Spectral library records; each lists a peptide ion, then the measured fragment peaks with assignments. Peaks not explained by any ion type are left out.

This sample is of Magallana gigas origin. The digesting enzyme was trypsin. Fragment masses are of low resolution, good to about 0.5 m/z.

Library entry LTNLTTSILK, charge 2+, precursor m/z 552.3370
187.09 0.03 a2
215.11 0.13 b2
311.16 0.04 b3-18
329.26 0.09 b3
414.31 0.07 a4
442.31 0.16 b4
460.37 0.07 y4
525.40 0.07 b5-18
543.46 1.00 parent-18(2+)
561.33 0.12 y5
562.39 0.02 y5 13C
662.45 0.48 y6
663.50 0.17 y6 13C
775.53 0.10 y7
776.55 0.05 y7 13C
889.53 0.51 y8
890.51 0.21 y8 13C
939.57 0.02 b9-18
990.58 0.06 y9
Match confidence: confident

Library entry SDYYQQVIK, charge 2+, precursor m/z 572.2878
260.28 0.09 y2
359.40 0.07 y3
366.18 0.18 b3
471.39 0.75 y7(2+)
487.38 0.20 y4
529.22 0.11 b4
563.10 1.00 parent-18(2+)
615.45 0.35 y5
616.44 0.09 y5 13C
657.20 0.13 b5
778.50 0.52 y6
779.45 0.10 y6 13C
884.42 0.15 b7
941.55 0.35 y7
942.55 0.11 y7 13C
979.56 0.10 b8-18
997.46 0.39 b8
998.52 0.12 b8 13C
Match confidence: confident

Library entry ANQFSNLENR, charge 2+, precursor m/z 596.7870
289.23 0.13 y2
314.21 0.11 b3
418.25 0.30 y3
461.23 0.21 b4
504.31 0.37 y8(2+)
531.25 0.16 y4
561.43 0.10 y9(2+)
587.60 1.00 parent-18(2+)
645.30 0.22 y5
662.25 0.07 b6
732.34 0.60 y6
733.37 0.17 y6 13C
758.28 0.12 b7-17
775.28 0.08 b7
879.38 0.47 y7
880.39 0.16 y7 13C
887.32 0.06 b8-17
1007.36 0.10 y8
Match confidence: confident

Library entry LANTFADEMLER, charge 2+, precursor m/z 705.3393
299.25 0.02 b3
304.30 0.06 y2
382.38 0.03 b4-18
417.29 0.09 y3
418.41 0.02 y3 13C
519.23 0.05 a5
529.24 0.16 b5-18
547.27 0.17 b5
548.33 0.16 y4
549.39 0.03 y4 13C
600.42 0.06 b6-18
601.36 0.08 b6-17
602.26 0.02 b6-17 13C
604.49 0.16 y10-18(2+)
613.21 0.14 y10(2+)
618.40 0.05 b6
677.37 0.10 y5
678.52 0.04 y5 13C
696.57 1.00 parent-18(2+)
716.45 0.02 b7-17
733.44 0.03 b7
792.41 0.27 y6
793.39 0.10 y6 13C
863.40 0.81 y7
864.37 0.33 y7 13C
1010.45 0.35 y8
1011.41 0.14 y8 13C
1089.57 0.02 b10-17
1106.49 0.04 b10
1111.47 0.11 y9
1112.54 0.04 y9 13C
1235.57 0.02 b11
Match confidence: confident